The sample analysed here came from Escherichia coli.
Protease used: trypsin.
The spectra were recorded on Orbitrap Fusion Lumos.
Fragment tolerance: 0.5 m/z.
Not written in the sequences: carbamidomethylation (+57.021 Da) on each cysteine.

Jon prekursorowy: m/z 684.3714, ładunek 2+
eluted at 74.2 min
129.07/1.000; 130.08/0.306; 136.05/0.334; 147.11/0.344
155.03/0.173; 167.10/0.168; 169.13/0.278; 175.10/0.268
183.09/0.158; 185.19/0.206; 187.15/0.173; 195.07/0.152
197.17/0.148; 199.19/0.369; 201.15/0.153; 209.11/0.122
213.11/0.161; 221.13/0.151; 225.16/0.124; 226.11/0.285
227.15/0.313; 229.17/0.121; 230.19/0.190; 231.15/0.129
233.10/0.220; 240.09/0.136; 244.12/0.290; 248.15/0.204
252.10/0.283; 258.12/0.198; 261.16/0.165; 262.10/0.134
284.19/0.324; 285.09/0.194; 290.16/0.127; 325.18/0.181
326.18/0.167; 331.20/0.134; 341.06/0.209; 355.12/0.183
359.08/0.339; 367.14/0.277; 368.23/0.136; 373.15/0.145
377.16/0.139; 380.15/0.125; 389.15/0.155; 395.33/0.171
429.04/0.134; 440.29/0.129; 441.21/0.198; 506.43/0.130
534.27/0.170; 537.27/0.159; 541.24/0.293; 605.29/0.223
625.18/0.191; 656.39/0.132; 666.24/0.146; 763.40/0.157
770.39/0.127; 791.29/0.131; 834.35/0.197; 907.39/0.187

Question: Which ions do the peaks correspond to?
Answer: y1 (147.11) | y2 (248.15) | y5 (605.29) | y7++ (389.15) | y8 (834.35) | b2 (227.15) | b3 (284.19) | b5 (534.27) | b8 (763.40) | y1-H2O (129.07) | y3-H2O (377.16) | b2-H2O (209.11) | a2 (199.19)

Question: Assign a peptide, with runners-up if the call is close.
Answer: IIGIHGGDPLM[+15.9949]TK [99%]

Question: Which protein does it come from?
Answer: Hydroxyethylthiazole kinase (thiM, P76423), residues 183 to 195.

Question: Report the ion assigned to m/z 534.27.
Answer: m/z 534.27 corresponds to b5, i.e. the first 5 residues (IIGIH), charge 1+.

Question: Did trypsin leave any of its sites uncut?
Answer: Zero missed sites.